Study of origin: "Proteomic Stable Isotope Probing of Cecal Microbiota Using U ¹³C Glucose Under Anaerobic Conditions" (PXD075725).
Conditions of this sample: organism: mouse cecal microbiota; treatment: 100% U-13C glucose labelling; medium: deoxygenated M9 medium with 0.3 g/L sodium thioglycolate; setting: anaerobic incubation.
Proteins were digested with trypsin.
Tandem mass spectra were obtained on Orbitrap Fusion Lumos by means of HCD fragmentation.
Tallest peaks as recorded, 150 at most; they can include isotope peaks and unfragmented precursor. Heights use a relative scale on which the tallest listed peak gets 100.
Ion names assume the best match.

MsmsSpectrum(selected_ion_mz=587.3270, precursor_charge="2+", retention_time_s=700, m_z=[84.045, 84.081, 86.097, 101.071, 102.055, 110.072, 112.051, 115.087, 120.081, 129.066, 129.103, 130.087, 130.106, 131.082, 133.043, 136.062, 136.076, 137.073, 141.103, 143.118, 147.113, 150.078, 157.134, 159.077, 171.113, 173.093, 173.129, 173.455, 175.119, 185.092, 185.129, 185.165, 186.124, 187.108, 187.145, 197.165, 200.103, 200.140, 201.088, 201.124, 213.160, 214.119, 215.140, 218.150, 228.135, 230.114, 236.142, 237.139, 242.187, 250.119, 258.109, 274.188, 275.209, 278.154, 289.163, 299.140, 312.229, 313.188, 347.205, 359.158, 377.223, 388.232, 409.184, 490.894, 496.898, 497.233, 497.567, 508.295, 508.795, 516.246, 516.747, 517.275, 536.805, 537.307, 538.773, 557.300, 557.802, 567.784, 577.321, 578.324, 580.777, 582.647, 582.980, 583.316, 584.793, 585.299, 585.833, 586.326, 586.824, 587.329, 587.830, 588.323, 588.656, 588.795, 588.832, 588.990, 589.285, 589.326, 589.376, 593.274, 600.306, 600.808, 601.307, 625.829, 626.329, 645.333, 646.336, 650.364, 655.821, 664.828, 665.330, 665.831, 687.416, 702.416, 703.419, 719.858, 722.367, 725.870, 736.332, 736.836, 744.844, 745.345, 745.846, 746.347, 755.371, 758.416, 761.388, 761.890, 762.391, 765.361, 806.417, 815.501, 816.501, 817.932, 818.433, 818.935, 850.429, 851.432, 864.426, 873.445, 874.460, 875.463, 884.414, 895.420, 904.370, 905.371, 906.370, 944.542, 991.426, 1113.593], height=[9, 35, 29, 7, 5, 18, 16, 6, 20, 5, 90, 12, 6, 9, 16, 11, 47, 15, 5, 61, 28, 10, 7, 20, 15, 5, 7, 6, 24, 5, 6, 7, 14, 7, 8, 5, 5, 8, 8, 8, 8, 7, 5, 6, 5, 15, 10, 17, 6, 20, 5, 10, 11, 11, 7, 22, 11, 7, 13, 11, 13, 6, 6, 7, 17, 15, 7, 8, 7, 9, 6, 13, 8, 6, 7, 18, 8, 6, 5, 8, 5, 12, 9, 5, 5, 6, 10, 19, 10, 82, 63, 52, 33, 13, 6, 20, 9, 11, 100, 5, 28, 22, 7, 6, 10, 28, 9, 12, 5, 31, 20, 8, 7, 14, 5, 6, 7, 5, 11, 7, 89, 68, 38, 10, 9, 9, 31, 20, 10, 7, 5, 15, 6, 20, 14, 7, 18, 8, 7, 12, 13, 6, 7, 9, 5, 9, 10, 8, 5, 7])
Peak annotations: y1 (147.113); y2 (275.209); y6 (702.416); y7 (815.501); y8 (944.542); y9^2 (508.295); y10^2 (536.805); b2 (159.077); b3 (230.114); b4 (359.158); y1-18 (129.103); y1-17 (130.087); a2 (131.082); parent-18^2 (578.324); parent^2 (587.329); E-18 immonium (84.045); K-17 immonium (84.081); L/I immonium (86.097); E immonium (102.055); y1-18 M+1 (130.106); y9^2 M+1 (508.795); y10^2 M+1 (537.307); parent^2 M+1 (587.830); y6 M+1 (703.419); y7 M+1 (816.501)
Proposed sequence: TGAELNEAIKK
Chance of being right: 90%
Close rivals: nothing close
Elemental formula: C50H88N14O18 | Theoretical neutral mass: 1172.6401 Da | Precursor mass error: -0.6 ppm | Bonds covered: 7 of 10 | Stretches of unproven order: N6-I9